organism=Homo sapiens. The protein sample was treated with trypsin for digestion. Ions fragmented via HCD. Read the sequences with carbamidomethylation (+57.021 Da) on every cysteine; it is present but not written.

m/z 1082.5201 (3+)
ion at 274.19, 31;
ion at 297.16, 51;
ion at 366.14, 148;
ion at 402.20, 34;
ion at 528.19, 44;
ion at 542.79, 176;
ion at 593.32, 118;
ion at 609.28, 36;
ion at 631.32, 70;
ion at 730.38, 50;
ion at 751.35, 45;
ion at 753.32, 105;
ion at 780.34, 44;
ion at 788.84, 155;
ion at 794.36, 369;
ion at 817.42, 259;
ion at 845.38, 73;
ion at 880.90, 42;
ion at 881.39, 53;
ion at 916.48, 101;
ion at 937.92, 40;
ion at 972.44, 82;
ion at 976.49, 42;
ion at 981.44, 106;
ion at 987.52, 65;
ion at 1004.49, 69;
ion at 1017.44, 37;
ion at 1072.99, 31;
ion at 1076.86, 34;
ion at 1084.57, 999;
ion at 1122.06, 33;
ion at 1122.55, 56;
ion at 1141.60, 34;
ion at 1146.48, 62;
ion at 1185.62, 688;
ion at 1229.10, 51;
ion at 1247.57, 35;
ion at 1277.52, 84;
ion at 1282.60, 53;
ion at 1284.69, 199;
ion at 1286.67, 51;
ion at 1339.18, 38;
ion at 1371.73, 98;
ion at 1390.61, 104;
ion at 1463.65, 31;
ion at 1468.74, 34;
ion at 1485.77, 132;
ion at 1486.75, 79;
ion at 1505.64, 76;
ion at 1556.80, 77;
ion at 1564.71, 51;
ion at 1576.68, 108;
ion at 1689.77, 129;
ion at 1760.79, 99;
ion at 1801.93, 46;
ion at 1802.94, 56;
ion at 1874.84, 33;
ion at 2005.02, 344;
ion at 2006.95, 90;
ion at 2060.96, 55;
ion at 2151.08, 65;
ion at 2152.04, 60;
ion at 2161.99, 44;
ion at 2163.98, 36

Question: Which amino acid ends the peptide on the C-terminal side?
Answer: R, arginine.

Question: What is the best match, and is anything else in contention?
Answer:
1) FSDNYYRAEMIDALANSVTPAVSVNNEVR	high, 99%

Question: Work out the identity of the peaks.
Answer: 274.19 (y2+), 402.20 (internal-NSVT), 542.79 (y10++), 593.32 (y11++), 631.32 (y5+), 730.38 (y6+), 753.32 (b12++), 788.84 (b13++), 817.42 (y7+), 845.38 (b14++), 880.90 (b15++), 916.48 (y8+), 937.92 (b16++), 972.44 (b17-H2O++), 981.44 (b17++), 987.52 (y9+), 1004.49 (y27+++), 1017.44 (b8+), 1072.99 (b19-NH3++), 1076.86 (p-NH3+++), 1084.57 (y10+), 1146.48 (b9+), 1185.62 (y11+), 1277.52 (b10+), 1284.69 (y12+), 1371.73 (y13+), 1390.61 (b11+), 1468.74 (y14-NH3+), 1485.77 (y14+), 1505.64 (b12+), 1556.80 (y15+), 1576.68 (b13+), 1689.77 (b14+), 1760.79 (b15+), 1874.84 (b16+), 2060.96 (b18+), 2161.99 (b19+)